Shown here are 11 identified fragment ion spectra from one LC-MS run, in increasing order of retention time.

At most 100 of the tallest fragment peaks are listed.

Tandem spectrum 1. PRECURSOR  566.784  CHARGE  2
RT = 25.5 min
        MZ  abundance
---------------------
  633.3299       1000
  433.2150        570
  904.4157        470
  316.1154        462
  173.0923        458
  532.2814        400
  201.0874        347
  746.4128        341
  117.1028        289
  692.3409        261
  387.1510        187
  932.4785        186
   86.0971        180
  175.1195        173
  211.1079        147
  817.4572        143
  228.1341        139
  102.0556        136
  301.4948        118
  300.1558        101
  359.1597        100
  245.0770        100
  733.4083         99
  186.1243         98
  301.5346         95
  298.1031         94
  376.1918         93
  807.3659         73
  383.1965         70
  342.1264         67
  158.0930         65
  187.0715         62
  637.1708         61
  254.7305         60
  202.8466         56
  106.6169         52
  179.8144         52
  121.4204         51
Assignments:
m/z 175.1195: y1 +R
m/z 376.1918: y4 +GSG
m/z 433.2150: y5 +G
m/z 532.2814: y6 +V
m/z 633.3299: y7 +T
m/z 746.4128: y8 +L
m/z 817.4572: y9 +A
m/z 932.4785: y10 +D
m/z 201.0874: b2 +AE
m/z 316.1154: b3 +D
m/z 387.1510: b4 +A
m/z 158.0930: y1-NH3
m/z 298.1031: b3-H2O
m/z 173.0923: a2
m/z 187.0715: int. DA
m/z 245.0770: int. ED
m/z 300.1558: int. DAL
m/z 86.0971: immonium L/I
m/z 102.0556: immonium E
Potential peptides:
1) AEDALTVGGSGR (99%)
Elemental formula: C45H77N15O19
Order not fixed by the main ion series: A1-E2, G9-G11

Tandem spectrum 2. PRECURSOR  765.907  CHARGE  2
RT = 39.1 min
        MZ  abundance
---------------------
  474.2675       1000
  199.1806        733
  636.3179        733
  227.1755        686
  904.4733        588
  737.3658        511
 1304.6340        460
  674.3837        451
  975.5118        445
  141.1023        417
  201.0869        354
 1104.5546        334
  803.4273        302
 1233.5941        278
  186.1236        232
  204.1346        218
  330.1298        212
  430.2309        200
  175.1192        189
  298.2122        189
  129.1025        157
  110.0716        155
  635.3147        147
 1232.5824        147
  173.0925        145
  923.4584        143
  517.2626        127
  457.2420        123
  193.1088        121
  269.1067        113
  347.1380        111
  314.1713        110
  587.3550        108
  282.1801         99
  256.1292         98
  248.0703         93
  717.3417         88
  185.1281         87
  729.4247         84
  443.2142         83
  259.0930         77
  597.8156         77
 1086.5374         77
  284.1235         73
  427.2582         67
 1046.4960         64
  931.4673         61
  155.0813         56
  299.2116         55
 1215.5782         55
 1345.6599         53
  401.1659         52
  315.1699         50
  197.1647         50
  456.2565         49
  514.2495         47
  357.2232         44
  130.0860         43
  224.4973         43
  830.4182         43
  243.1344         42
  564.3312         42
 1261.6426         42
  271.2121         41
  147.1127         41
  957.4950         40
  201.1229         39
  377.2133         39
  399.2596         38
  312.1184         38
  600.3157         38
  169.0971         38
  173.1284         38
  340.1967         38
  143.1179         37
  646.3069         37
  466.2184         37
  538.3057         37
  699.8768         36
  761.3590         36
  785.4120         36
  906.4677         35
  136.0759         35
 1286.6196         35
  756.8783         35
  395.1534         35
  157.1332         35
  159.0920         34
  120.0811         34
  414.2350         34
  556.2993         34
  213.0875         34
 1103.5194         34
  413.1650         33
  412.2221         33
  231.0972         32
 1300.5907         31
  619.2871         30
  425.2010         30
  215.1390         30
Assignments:
m/z 175.1192: y1 +R
m/z 377.2133: y3 +TT
m/z 474.2675: y4 +P
m/z 587.3550: y5 +I
m/z 674.3837: y6 +S
m/z 803.4273: y7 +E
m/z 904.4733: y8 +T
m/z 975.5118: y9 +A
m/z 1104.5546: y10 +E
m/z 1233.5941: y11 +E
m/z 1304.6340: y12 +A
m/z 227.1755: b2 +LL
m/z 298.2122: b3 +A
m/z 427.2582: b4 +E
m/z 556.2993: b5 +E
m/z 456.2565: y4-H2O
m/z 457.2420: y4-NH3
m/z 785.4120: y7-H2O
m/z 957.4950: y9-H2O
m/z 1086.5374: y10-H2O
m/z 1215.5782: y11-H2O
m/z 1286.6196: y12-H2O
m/z 199.1806: a2
m/z 399.2596: a4
m/z 155.0813: int. AT-H2O
m/z 157.1332: int. LA-CO
m/z 173.0925: int. AT
m/z 173.1284: int. SI-CO
m/z 185.1281: int. LA
m/z 201.0869: int. AE
m/z 201.1229: int. SI
m/z 213.0875: int. TE-H2O
m/z 231.0972: int. TE
m/z 259.0930: int. EE
m/z 312.1184: int. AEE-H2O
m/z 314.1713: int. LAE
m/z 330.1298: int. AEE
m/z 401.1659: int. AEEA
m/z 443.2142: int. LAEE
Potential peptides:
1) LLAEEATESIPTTR (99%)
Elemental formula: C65H111N17O25
Order not fixed by the main ion series: none

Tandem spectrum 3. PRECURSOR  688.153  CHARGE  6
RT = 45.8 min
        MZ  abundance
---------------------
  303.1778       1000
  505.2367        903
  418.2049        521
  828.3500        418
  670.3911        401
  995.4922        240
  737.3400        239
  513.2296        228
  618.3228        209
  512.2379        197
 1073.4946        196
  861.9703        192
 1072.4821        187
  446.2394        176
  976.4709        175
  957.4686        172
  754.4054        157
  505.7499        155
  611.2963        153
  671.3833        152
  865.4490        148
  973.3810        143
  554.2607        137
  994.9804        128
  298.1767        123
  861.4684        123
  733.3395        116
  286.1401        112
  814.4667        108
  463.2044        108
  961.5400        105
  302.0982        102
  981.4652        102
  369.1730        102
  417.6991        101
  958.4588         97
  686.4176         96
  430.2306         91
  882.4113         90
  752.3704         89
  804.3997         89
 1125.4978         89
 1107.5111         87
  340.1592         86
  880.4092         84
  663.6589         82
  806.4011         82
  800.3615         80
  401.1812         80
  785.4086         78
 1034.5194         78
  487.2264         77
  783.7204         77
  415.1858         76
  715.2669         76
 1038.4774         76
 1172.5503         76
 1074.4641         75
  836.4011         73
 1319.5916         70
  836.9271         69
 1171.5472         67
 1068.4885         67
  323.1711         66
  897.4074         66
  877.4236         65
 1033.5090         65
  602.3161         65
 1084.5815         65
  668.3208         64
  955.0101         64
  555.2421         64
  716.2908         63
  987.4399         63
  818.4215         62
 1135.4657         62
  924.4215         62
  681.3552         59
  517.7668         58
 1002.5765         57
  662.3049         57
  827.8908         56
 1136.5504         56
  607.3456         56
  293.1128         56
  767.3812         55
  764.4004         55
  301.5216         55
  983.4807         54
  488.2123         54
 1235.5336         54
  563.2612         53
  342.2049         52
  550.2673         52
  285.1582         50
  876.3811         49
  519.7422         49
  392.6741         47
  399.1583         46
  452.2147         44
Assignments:
m/z 303.1778: y3 +GAR
m/z 418.2049: y4 +D
m/z 505.2367: y5 +S
m/z 618.3228: y6 +L
m/z 733.3395: y7 +D
m/z 880.4092: y8 +F
m/z 981.4652: y9 +T
m/z 1068.4885: y10 +S
m/z 512.2379: b4
m/z 611.2963: b5 +V
m/z 668.3208: b6 +G
m/z 828.3500: b7 +C[+57.0215]
m/z 463.2044: b8++ +P
m/z 1038.4774: b9 +I
m/z 519.7422: b9++
m/z 1125.4978: b10 +S
m/z 563.2612: b10++
m/z 401.1812: y4-NH3
m/z 487.2264: y5-H2O
m/z 488.2123: y5-NH3
m/z 1107.5111: b10-H2O
m/z 554.2607: b10-H2O++
m/z 1072.4821: b18-H2O++
m/z 298.1767: int. PIS
Potential peptides:
1) IC[+57.0215]THVGC[+57.0215]PISLYEQQTHHVLC[+57.0215]PC[+57.0215]HQSTFDLSDGAR (90%)
Elemental formula: C174H267N53O56S4
Order not fixed by the main ion series: I1-H4, L11-Q25, G33-R35

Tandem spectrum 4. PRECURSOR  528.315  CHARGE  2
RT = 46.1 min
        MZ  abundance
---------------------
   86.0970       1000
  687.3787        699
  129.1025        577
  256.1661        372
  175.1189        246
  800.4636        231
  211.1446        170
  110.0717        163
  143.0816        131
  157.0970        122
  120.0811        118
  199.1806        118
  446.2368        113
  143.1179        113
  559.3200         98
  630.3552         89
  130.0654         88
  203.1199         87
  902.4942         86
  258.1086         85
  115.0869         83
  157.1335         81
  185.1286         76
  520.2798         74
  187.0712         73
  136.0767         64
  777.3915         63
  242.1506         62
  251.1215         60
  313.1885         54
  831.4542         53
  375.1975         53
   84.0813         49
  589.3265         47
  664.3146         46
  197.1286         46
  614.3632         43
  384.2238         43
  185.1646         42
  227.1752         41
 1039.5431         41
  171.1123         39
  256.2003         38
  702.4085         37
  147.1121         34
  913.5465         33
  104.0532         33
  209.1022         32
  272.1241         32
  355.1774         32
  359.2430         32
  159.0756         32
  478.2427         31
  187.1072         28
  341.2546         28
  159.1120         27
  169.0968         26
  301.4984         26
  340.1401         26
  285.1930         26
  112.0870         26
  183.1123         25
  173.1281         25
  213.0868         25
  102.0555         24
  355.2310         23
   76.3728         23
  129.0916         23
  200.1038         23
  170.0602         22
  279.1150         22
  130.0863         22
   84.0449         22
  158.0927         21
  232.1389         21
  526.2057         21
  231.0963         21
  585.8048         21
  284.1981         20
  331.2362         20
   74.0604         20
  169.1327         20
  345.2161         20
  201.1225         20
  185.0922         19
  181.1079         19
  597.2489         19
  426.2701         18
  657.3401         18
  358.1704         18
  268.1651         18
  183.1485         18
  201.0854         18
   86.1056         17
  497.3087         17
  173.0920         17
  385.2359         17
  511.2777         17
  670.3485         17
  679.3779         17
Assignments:
m/z 175.1189: y1 +R
m/z 375.1975: y3 +AE
m/z 446.2368: y4 +A
m/z 559.3200: y5 +L
m/z 630.3552: y6 +A
m/z 687.3787: y7 +G
m/z 800.4636: y8 +L
m/z 913.5465: y9 +L
m/z 143.0816: b2 +AA
m/z 256.1661: b3 +L
m/z 426.2701: b5 +LG
m/z 497.3087: b6 +A
m/z 158.0927: y1-NH3
m/z 358.1704: y3-NH3
m/z 670.3485: y7-NH3
m/z 115.0869: a2
m/z 143.1179: int. LG-CO
m/z 157.1335: int. AL-CO
m/z 171.1123: int. LG
m/z 173.0920: int. AE-CO
m/z 185.1286: int. AL
m/z 199.1806: int. LL-CO
m/z 201.0854: int. AE
m/z 227.1752: int. LL
m/z 242.1506: int. LGA
m/z 272.1241: int. AAE
m/z 284.1981: int. LLG
m/z 313.1885: int. GALA
m/z 84.0449: immonium E-H2O
m/z 86.0970: immonium L/I
m/z 102.0555: immonium E
m/z 112.0870: immonium R-NH3
Potential peptides:
1) AALLGALAAER (99%)
Elemental formula: C46H82N14O14
Order not fixed by the main ion series: A9-E10

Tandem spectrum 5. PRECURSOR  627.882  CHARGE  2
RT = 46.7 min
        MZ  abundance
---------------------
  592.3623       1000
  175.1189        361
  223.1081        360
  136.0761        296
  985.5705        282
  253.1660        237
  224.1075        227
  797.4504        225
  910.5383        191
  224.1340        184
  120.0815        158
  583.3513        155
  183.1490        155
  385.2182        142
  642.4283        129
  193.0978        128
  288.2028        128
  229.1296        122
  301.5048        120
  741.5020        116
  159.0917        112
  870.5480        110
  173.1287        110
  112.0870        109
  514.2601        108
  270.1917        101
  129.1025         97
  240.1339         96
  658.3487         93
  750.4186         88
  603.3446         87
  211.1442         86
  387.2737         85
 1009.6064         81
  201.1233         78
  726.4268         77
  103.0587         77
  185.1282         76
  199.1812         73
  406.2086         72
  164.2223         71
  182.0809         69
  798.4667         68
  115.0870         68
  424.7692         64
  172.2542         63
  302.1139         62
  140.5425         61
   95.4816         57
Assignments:
m/z 642.4283: y6
m/z 741.5020: y7 +V
m/z 870.5480: y8 +E
m/z 985.5705: y9 +D
m/z 270.1917: b2 +IR
m/z 385.2182: b3 +D
m/z 514.2601: b4 +E
m/z 726.4268: b6 +VL
m/z 797.4504: b7 +A
m/z 910.5383: b8 +L
m/z 1009.6064: b9 +V
m/z 583.3513: b10++ +R
m/z 229.1296: y2-NH3
m/z 253.1660: b2-NH3
m/z 112.0870: immonium R-NH3
Potential peptides:
1) IRDEVLALVRA (99%)
Elemental formula: C55H99N17O16
Order not fixed by the main ion series: I1-R2

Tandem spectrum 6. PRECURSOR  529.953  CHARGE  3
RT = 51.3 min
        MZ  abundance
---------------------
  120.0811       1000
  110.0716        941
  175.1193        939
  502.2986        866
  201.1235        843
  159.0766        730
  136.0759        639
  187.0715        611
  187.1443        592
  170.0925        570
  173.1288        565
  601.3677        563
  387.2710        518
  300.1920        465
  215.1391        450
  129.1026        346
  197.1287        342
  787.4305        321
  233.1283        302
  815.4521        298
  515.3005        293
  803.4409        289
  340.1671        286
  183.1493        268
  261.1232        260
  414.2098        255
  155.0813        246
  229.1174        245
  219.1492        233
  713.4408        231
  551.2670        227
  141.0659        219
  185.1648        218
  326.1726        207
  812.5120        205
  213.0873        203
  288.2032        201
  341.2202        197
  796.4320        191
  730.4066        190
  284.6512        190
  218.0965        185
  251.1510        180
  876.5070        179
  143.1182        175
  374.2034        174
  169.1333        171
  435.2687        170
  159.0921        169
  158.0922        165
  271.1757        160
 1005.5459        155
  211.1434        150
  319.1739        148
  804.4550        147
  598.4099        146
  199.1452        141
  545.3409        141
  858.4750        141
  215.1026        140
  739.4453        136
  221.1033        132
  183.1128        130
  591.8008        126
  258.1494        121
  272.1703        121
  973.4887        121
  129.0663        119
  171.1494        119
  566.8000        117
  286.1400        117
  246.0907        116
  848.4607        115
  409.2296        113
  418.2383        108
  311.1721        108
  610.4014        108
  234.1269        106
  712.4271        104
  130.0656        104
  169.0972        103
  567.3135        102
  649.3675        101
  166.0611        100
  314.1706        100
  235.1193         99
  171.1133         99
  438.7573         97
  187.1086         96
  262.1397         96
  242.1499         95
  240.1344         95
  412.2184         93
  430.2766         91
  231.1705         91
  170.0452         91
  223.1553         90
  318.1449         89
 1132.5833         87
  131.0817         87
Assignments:
m/z 175.1193: y1 +R
m/z 435.2687: y3 +LF
m/z 649.3675: y5 +VD
m/z 796.4320: y6 +F
m/z 414.2098: b4
m/z 551.2670: b5 +H
m/z 340.1671: b6++ +Q
m/z 158.0922: y1-NH3
m/z 418.2383: y3-NH3
m/z 110.0716: immonium H
m/z 120.0811: immonium F
Potential peptides:
1) ARADHQIFVDLFR (90%)
Elemental formula: C72H110N22O19
Order not fixed by the main ion series: A1-D4, V9-D10, L11-F12
Looks chimeric with: TLQSLADAGEVDVLR [z=3] - b2 215.1391, y2 288.2032, y3 387.2710, y4 502.2986, y5 601.3677, y6 730.4066, y7 787.4305, y9 973.4887

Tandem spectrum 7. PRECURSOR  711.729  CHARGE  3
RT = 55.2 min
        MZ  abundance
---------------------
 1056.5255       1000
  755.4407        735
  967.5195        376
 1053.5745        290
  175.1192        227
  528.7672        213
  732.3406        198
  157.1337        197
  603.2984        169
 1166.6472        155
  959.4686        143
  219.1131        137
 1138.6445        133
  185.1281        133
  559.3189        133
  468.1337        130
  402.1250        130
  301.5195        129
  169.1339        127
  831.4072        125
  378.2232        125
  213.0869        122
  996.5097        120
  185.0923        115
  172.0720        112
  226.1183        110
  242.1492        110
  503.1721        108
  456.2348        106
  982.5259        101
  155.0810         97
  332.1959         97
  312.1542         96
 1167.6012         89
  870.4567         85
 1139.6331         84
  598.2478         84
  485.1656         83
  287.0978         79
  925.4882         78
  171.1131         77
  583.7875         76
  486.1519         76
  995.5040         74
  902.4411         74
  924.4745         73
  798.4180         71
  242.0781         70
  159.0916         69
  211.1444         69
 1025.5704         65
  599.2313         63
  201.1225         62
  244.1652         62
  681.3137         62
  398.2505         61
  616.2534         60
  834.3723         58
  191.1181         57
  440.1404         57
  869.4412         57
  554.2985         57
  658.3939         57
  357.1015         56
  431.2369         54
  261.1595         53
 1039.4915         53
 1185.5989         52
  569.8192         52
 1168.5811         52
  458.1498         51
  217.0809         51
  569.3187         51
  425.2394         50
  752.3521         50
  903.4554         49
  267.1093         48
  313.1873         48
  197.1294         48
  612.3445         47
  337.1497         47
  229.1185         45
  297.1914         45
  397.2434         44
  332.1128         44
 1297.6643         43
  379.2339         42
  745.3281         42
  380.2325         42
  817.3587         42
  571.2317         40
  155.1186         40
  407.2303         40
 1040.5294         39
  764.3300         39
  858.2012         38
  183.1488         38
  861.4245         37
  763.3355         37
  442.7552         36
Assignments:
m/z 175.1192: y1 +R
m/z 559.3189: y5
m/z 658.3939: y6 +V
m/z 755.4407: y7 +P
m/z 378.2232: y7++
m/z 870.4567: y8 +D
m/z 967.5195: y9 +P
m/z 185.1281: b2 +AI
m/z 982.5259: b10
m/z 1053.5745: b11 +A
m/z 1166.6472: b12 +L
m/z 157.1337: a2
m/z 1025.5704: a11
m/z 242.1492: int. VAA
m/z 312.1542: int. DPV
Potential peptides:
1) AIAADVRDVAALPDPVGEVVR (90%)
Elemental formula: C93H157N27O30
Order not fixed by the main ion series: A1-I2, A3-A10, G17-V20

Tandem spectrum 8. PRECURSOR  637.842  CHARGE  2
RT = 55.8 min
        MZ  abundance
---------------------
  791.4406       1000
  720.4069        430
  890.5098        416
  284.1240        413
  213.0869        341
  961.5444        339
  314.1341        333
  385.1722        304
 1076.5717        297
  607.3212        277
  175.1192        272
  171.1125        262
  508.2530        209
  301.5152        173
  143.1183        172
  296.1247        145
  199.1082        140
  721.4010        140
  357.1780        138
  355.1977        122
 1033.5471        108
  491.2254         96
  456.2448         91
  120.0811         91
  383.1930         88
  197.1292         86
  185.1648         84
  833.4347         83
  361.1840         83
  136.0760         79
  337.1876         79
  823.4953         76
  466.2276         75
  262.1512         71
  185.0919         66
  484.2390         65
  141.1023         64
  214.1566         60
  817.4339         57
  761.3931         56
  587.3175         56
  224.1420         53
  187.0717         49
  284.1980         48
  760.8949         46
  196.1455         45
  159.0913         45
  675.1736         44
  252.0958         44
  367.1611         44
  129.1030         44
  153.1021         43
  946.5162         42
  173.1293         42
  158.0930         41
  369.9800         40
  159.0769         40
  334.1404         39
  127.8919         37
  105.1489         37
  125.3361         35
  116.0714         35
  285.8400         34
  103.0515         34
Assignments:
m/z 175.1192: y1 +R
m/z 361.1840: y3 +GE
m/z 508.2530: y4 +F
m/z 607.3212: y5 +V
m/z 720.4069: y6 +L
m/z 791.4406: y7 +A
m/z 890.5098: y8 +V
m/z 961.5444: y9 +A
m/z 1076.5717: y10 +D
m/z 587.3175: y11++ +P
m/z 199.1082: b2 +TP
m/z 314.1341: b3 +D
m/z 385.1722: b4 +A
m/z 484.2390: b5 +V
m/z 158.0930: y1-NH3
m/z 491.2254: y4-NH3
m/z 296.1247: b3-H2O
m/z 367.1611: b4-H2O
m/z 466.2276: b5-H2O
m/z 171.1125: a2
m/z 357.1780: a4
m/z 456.2448: a5
m/z 159.0769: int. DA-CO
m/z 185.0919: int. PD-CO
m/z 187.0717: int. DA
m/z 213.0869: int. PD
m/z 284.1240: int. PDA
m/z 284.1980: int. VAL
m/z 334.1404: int. FGE
m/z 383.1930: int. PDAV
m/z 120.0811: immonium F
Potential peptides:
1) TPDAVALVFGER (99%)
Elemental formula: C57H91N15O18
Order not fixed by the main ion series: G10-E11

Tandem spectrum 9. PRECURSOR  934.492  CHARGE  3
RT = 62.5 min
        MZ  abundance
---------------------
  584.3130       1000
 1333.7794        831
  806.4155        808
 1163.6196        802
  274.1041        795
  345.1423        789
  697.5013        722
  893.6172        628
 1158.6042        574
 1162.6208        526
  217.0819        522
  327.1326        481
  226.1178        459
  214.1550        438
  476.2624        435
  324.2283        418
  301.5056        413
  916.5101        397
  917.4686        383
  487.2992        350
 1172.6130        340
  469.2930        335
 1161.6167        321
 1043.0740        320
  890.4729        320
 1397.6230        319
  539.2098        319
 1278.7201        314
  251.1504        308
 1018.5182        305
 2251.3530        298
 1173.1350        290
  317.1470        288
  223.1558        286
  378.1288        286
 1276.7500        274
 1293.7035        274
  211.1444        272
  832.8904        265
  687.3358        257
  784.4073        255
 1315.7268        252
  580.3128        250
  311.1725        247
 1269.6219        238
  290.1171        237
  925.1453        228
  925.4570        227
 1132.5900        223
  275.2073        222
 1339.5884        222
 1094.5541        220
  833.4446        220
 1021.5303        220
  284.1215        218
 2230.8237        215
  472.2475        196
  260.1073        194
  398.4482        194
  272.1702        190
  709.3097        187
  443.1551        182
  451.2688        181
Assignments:
m/z 275.2073: y2 +KK
m/z 697.5013: y6
m/z 893.6172: y8 +PV
m/z 1276.7500: y12
m/z 1333.7794: y13 +G
m/z 1043.0740: y19++
m/z 1172.6130: y21++ +C[+57.0215]V
m/z 217.0819: b2 +SE
m/z 274.1041: b3 +G
m/z 345.1423: b4 +A
m/z 1163.6196: y21-H2O++
m/z 327.1326: b4-H2O
m/z 317.1470: a4
m/z 311.1725: int. NPV
m/z 324.2283: int. PLI
m/z 378.1288: int. FDD
Potential peptides:
1) SEGALC[+57.0215]VFFDDVKGPDGNPVPLIVKK (90%)
Elemental formula: C127H201N31O38S
Order not fixed by the main ion series: S1-E2, C6-V7, F8-K13, P15-N18, P19-V20, P21-V24

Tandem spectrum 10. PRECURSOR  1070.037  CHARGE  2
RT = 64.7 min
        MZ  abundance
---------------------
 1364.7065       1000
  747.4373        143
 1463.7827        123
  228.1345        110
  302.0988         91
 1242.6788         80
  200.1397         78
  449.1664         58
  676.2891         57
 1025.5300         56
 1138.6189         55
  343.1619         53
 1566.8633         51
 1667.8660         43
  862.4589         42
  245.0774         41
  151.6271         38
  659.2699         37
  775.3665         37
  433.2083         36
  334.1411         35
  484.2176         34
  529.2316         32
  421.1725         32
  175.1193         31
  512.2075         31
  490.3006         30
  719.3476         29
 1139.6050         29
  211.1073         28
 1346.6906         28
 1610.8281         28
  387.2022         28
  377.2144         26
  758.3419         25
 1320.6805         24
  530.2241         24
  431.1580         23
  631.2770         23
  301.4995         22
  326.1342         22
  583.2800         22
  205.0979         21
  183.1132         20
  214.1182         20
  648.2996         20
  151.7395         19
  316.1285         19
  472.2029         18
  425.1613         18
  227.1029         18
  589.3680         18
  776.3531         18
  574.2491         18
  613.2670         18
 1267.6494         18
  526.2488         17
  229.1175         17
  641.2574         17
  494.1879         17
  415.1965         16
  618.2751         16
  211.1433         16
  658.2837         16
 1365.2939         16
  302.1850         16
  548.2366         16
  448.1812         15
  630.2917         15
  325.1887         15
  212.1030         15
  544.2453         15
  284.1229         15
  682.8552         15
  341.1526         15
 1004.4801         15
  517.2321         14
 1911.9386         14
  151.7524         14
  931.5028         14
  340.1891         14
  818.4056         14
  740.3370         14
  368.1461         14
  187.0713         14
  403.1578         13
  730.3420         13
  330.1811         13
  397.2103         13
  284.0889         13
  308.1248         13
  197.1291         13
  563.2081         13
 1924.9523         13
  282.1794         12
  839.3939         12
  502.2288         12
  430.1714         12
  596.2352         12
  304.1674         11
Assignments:
m/z 175.1193: y1 +R
m/z 377.2144: y3 +TT
m/z 490.3006: y4 +L
m/z 589.3680: y5 +V
m/z 747.4373: y7 +AS
m/z 862.4589: y8 +D
m/z 1025.5300: y9 +Y
m/z 1138.6189: y10 +L
m/z 1267.6494: y11 +E
m/z 1364.7065: y12 +P
m/z 682.8552: y12++
m/z 1463.7827: y13 +V
m/z 1610.8281: y14 +F
m/z 1667.8660: y15 +G
m/z 1911.9386: y17 +DE
m/z 228.1345: b2 +NL
m/z 343.1619: b3 +D
m/z 472.2029: b4 +E
m/z 529.2316: b5 +G
m/z 676.2891: b6 +F
m/z 775.3665: b7 +V
m/z 1346.6906: y12-H2O
m/z 211.1073: b2-NH3
m/z 326.1342: b3-NH3
m/z 512.2075: b5-NH3
m/z 658.2837: b6-H2O
m/z 659.2699: b6-NH3
m/z 758.3419: b7-NH3
m/z 200.1397: a2
m/z 648.2996: a6
m/z 187.0713: int. EG
m/z 197.1291: int. VP
m/z 205.0979: int. GF
m/z 227.1029: int. PE
m/z 229.1175: int. LD
m/z 245.0774: int. DE
m/z 284.0889: int. DEG-H2O
m/z 302.0988: int. DEG
m/z 304.1674: int. GFV
m/z 316.1285: int. EGF-H2O
m/z 334.1411: int. EGF
m/z 340.1891: int. PEL
m/z 433.2083: int. EGFV
m/z 449.1664: int. DEGF
m/z 618.2751: int. PELYD
Potential peptides:
1) NLDEGFVPELYDASVLTTR (99%)
Elemental formula: C95H147N23O33
Order not fixed by the main ion series: N1-L2, A13-S14

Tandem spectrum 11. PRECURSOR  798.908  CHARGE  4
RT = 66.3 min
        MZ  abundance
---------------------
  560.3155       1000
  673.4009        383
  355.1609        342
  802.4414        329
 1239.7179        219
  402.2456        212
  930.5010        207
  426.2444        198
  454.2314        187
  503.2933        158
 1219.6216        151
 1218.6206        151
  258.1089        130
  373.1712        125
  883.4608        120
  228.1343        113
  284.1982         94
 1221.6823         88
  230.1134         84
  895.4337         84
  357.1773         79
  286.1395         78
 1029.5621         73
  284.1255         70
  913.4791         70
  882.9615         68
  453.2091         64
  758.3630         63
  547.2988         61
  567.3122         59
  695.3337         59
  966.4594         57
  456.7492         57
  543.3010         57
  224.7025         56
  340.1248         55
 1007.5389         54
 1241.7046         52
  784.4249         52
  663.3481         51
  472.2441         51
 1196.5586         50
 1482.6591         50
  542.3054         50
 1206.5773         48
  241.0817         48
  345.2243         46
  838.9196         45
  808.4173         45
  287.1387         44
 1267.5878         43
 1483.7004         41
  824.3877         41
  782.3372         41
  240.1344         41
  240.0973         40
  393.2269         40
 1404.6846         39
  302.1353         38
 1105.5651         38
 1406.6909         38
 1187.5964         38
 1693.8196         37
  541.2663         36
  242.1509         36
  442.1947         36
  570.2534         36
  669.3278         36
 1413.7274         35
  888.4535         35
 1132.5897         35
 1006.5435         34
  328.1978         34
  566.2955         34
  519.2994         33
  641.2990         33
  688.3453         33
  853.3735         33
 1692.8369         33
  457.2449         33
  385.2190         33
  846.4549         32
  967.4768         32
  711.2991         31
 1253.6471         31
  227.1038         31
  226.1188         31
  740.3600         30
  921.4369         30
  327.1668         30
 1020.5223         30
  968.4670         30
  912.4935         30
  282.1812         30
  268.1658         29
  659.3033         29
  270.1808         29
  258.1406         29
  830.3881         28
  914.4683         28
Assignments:
m/z 345.2243: y3 +GLR
m/z 402.2456: y4 +G
m/z 503.2933: y5 +T
m/z 560.3155: y6 +G
m/z 673.4009: y7 +L
m/z 802.4414: y8 +E
m/z 930.5010: y9 +Q
m/z 1029.5621: y10 +V
m/z 846.4549: y16++
m/z 1253.6471: y24++
m/z 286.1395: b3 +ADV
m/z 373.1712: b4 +S
m/z 472.2441: b5 +V
m/z 758.3630: b8 +SQA
m/z 328.1978: y3-NH3
m/z 385.2190: y4-NH3
m/z 542.3054: y6-H2O
m/z 784.4249: y8-H2O
m/z 912.4935: y9-H2O
m/z 913.4791: y9-NH3
m/z 456.7492: y9-H2O++
m/z 457.2449: y9-NH3++
m/z 355.1609: b4-H2O
m/z 454.2314: b5-H2O
m/z 541.2663: b6-H2O
m/z 740.3600: b8-H2O
m/z 1483.7004: b15-H2O
m/z 228.1343: int. VQ
m/z 230.1134: int. QE-CO
m/z 240.0973: int. QE-H2O
m/z 258.1089: int. QE
m/z 284.1255: int. DVS-H2O
m/z 302.1353: int. DVS
m/z 340.1248: int. SDH
m/z 357.1773: int. VQE
m/z 453.2091: int. ISDH
m/z 567.3122: int. PIVQE
Potential peptides:
1) ADVSVSQATEAAEEISDHIPIVQELGTGGLR (99%)
Elemental formula: C135H222N38O51
Order not fixed by the main ion series: A1-V3, S6-Q7, T9-I15, S16-I21, G29-R31

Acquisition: Sample origin: Streptomyces peucetius subsp. caesius. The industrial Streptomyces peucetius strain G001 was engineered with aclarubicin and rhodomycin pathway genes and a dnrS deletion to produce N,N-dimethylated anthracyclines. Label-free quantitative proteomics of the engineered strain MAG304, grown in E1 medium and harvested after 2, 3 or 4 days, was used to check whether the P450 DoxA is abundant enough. Biomass lysed in SDS buffer, chloroform-methanol precipitation, RapiGest, DTT/iodoacetamide, trypsin digestion, StageTip C18 desalting; nanoLC (HSS T3 C18) on Q Exactive HF, positive DDA, MaxQuant LFQ. The proteins were cleaved with trypsin. Spectra from Q Exactive HF, fragmentation method HCD.